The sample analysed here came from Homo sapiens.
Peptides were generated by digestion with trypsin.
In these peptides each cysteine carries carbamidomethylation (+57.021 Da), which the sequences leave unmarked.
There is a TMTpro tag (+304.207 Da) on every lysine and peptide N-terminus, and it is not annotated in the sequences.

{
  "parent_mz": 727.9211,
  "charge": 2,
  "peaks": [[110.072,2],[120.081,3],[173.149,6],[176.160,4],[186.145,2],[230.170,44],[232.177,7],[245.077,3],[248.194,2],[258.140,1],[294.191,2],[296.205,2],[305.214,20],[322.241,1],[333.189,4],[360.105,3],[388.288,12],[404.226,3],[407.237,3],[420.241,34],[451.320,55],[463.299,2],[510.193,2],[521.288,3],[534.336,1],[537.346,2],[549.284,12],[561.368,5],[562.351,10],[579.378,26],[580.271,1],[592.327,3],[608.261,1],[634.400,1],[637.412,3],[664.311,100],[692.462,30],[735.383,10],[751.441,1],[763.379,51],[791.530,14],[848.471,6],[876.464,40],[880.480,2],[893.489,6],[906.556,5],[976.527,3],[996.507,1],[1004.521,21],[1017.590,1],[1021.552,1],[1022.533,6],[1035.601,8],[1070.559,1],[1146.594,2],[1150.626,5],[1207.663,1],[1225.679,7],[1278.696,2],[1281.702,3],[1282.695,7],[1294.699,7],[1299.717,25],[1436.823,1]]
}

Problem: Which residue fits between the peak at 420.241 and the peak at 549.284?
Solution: The gap amounts to 129.043; the matching residue is glutamate (E) at residue mass 129.043.

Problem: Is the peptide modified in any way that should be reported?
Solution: No modification to report.

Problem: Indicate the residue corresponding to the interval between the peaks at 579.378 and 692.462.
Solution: The gap comes to 113.084. The residue that fits is leucine or isoleucine (L/I), residue mass 113.084.

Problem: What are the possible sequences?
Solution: DEDVLQK
How sure: 99%
Runners-up: none

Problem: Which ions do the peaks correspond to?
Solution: y1 451.320, y2 579.378, y3 692.462, y4 791.530, y5 906.556, y6 1035.601, b1 420.241, b2 549.284, b3 664.311, b4 763.379, b5 876.464, b6 1004.521, y2-H2O 561.368, y2-NH3 562.351, y6-H2O 1017.590, a2 521.288, a4 735.383, a5 848.471, a6 976.527, int ED 245.077, cleaved tag 305.214

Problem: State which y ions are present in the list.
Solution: y1, y2, y3, y4, y5 and y6.

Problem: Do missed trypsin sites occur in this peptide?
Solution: The peptide contains none.

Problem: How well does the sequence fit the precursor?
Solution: Theoretical m/z = 727.9210, thus error = +0.2 ppm.

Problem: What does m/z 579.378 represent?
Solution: That's y2 at m/z 579.378, in other words the last 2 residues (QK), charge 1+.